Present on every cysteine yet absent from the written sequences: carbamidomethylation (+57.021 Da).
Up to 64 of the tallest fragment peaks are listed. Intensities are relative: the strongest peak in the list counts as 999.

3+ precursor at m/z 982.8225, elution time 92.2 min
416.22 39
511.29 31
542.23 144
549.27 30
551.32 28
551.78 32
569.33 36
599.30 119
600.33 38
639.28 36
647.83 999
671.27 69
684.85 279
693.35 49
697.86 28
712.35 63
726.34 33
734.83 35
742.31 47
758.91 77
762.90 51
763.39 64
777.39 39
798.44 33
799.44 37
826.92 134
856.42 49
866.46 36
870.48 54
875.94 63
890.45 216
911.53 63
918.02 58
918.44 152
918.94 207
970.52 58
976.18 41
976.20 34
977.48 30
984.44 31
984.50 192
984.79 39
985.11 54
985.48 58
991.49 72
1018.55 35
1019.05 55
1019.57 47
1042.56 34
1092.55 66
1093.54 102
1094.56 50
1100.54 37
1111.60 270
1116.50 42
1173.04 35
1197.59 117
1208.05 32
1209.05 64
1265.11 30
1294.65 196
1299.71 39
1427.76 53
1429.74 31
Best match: ALKEENLLAEPWEEPPPFYEEFIR
Assignment confidence: 0.90
Explained intensity: 51%; Bonds covered: 9 of 23; Observed mass: 2945.446 Da; Residues whose order the peaks leave open: A1-L7, A9-E10, P11-W12, P17-F18, Y19-R24
Interpreted peaks:
ion	m/z
y6	856.42
y8	1100.54
y9	1197.59
y9 2+	599.30
y10	1294.65
y10 2+	647.83
y11 2+	712.35
y14 2+	918.44
b7	798.44
b8	911.53
b10	1111.60
b12 2+	697.86
b14 2+	826.92
y7-H2O	985.48
b10-NH3	1094.56
internal EPWE	542.23
internal PWEEP	639.28
y14 2+ 13C	918.94

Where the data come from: The sample is from Adineta vaga. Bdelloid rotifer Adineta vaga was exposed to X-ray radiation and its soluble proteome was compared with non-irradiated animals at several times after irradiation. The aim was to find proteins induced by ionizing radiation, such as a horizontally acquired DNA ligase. The sample: material: whole animal soluble protein extract. The digestion used trypsin. Data were collected on timsTOF Pro.